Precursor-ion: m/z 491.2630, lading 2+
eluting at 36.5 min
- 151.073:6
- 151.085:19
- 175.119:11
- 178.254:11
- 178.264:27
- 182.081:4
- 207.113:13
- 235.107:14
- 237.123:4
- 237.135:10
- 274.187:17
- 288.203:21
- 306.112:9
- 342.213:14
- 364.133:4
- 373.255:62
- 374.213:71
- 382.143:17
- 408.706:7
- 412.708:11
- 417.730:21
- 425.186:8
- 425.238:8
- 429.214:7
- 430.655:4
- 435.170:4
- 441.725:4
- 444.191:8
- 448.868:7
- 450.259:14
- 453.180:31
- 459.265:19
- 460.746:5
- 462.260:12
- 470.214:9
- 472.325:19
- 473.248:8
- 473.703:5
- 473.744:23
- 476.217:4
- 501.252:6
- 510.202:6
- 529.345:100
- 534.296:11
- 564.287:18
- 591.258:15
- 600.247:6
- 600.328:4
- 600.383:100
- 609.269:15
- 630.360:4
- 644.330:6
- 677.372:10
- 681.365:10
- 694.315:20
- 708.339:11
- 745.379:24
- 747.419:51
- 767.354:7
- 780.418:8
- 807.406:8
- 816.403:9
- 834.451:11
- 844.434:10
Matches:
- FSM(ox)AGVVVR (almost certain)
Monoisotopic mass: 980.5113 Da
Error: +0.1 ppm
Intensity explained: 62%
Backbone bonds with an ion: 8 of 8
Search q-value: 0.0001
Taxon: Homo sapiens
Precursor neutral mass: 980.511 Da
Order not fixed by the main ion series: none
Annotated peaks: 175.119 y1 | 207.113 a2 | 235.107 b2 | 274.187 y2 | 306.112 int. SM(ox)A | 342.213 y7-CH4SO++ | 364.133 b3-H2O | 373.255 y3 | 374.213 y7++ | 382.143 b3 | 417.730 y8++ | 425.186 a4 | 435.170 b4-H2O | 453.180 b4 | 459.265 p-CH4SO++ | 472.325 y4 | 510.202 b5 | 529.345 y5 | 591.258 b6-H2O | 600.383 y6 | 609.269 b6 | 708.339 b7 | 747.419 y7 | 807.406 b8 | 834.451 y8

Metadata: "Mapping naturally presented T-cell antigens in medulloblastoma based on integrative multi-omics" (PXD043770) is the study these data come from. This one is from Homo sapiens. Sample conditions: material: brain tumor tissue; clinical group: medulloblastoma; extract: HLA class I immunoprecipitation (W6/32). The samples were not digested with a protease. Note that the data were acquired on Orbitrap Fusion Lumos with CID fragmentation.